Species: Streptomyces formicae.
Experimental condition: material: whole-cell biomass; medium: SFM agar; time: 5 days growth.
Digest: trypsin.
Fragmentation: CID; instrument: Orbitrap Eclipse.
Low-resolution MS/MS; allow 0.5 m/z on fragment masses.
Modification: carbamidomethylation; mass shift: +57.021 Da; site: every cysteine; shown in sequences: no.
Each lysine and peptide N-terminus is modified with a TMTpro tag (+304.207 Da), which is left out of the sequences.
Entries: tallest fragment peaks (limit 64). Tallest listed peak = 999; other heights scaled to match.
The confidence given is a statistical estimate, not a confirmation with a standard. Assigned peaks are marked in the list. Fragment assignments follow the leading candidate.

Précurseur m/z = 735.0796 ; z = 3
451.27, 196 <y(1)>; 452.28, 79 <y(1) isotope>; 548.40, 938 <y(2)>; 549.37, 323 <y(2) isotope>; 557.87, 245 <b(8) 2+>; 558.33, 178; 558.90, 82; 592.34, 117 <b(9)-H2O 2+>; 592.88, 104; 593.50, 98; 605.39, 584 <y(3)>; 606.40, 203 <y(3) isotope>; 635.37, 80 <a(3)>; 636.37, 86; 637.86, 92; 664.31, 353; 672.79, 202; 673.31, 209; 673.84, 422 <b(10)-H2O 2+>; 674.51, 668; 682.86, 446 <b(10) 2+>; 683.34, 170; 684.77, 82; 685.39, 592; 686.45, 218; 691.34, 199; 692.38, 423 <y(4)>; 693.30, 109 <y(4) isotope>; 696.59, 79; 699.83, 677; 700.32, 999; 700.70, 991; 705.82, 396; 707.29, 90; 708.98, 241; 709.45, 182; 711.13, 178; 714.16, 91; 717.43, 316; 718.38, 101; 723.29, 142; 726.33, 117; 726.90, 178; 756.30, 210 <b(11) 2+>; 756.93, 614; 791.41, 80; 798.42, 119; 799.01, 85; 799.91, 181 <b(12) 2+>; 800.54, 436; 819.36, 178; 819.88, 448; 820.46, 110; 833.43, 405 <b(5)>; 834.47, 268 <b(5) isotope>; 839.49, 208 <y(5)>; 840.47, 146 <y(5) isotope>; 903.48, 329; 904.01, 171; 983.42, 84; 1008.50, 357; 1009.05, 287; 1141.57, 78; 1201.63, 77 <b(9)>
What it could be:
* EQTGLPLASYFSGPK (confidence 0.99)
Modified residues: only the fixed ones
Molecular formula: C89[13C]14H161N19[15N]4O29
Monoisotopic mass: 2202.2182 Da
Precursor mass error: -0.5 ppm
Explained intensity: 33%
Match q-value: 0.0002
Protein's organism: Streptomyces formicae
Observed mass: 2202.217 Da